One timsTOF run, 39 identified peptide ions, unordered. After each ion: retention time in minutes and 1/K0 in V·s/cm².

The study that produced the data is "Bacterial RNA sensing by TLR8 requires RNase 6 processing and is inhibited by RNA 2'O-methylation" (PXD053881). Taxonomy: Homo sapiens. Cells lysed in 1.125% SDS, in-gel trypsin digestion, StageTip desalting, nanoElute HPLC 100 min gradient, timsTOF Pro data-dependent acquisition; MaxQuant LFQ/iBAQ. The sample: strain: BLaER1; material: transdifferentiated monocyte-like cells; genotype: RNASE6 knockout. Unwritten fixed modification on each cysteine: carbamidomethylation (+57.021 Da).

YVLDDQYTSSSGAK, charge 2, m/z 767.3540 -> 1/K0 1.013, RT 32.0 min
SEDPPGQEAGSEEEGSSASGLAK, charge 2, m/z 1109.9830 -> 1/K0 1.126, RT 23.4 min
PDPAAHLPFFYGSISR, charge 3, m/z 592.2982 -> 1/K0 0.796, RT 73.0 min
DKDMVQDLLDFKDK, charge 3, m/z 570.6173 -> 1/K0 0.841, RT 71.0 min
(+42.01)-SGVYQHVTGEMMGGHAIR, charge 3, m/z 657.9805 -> 1/K0 0.932, RT 49.0 min
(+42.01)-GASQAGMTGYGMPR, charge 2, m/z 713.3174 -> 1/K0 1.041, RT 34.6 min
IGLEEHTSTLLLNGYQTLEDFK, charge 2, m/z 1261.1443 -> 1/K0 1.369, RT 85.2 min
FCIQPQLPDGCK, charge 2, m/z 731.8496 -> 1/K0 0.990, RT 56.5 min
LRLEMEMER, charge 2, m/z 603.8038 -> 1/K0 0.928, RT 38.0 min
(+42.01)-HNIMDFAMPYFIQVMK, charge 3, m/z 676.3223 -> 1/K0 0.931, RT 93.8 min
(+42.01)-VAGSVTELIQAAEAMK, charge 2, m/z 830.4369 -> 1/K0 1.130, RT 92.3 min
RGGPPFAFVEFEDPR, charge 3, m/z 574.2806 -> 1/K0 0.814, RT 71.3 min
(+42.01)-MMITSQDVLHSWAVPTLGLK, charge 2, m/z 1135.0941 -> 1/K0 1.304, RT 91.1 min
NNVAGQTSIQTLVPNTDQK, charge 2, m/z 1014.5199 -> 1/K0 1.180, RT 52.2 min
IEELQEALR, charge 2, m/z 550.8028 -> 1/K0 0.877, RT 41.5 min
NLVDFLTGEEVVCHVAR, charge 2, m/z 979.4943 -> 1/K0 1.221, RT 82.0 min
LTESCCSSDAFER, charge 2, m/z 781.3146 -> 1/K0 0.999, RT 22.8 min
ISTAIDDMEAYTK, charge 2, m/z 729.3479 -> 1/K0 0.992, RT 57.5 min
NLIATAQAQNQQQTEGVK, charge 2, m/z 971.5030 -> 1/K0 1.128, RT 31.8 min
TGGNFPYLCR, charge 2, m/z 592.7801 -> 1/K0 0.884, RT 46.3 min
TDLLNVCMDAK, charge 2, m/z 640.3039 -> 1/K0 0.938, RT 55.8 min
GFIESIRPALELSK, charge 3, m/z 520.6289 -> 1/K0 0.805, RT 70.0 min
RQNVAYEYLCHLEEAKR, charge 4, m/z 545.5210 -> 1/K0 0.784, RT 51.6 min
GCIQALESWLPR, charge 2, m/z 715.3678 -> 1/K0 0.959, RT 82.3 min
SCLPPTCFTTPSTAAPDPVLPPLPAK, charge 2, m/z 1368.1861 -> 1/K0 1.364, RT 80.8 min
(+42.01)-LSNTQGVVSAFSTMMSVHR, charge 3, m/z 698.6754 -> 1/K0 0.947, RT 85.0 min
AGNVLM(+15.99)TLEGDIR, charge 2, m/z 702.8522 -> 1/K0 0.980, RT 74.0 min
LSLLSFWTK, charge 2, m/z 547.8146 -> 1/K0 0.851, RT 86.2 min
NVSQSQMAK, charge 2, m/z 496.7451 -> 1/K0 0.828, RT 5.9 min
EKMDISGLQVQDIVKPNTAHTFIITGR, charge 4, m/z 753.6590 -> 1/K0 0.995, RT 73.5 min
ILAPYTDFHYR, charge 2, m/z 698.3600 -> 1/K0 1.008, RT 52.9 min
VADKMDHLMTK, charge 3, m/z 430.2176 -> 1/K0 0.728, RT 13.4 min
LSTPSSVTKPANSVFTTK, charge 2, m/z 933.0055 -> 1/K0 1.145, RT 41.0 min
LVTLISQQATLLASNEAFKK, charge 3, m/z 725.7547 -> 1/K0 1.004, RT 74.9 min
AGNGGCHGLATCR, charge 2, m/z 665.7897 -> 1/K0 0.946, RT 6.3 min
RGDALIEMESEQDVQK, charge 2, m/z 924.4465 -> 1/K0 1.102, RT 38.0 min
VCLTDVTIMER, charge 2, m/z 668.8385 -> 1/K0 0.965, RT 63.5 min
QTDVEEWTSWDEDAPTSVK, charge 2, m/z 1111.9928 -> 1/K0 1.206, RT 71.5 min
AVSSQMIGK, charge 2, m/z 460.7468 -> 1/K0 0.790, RT 13.0 min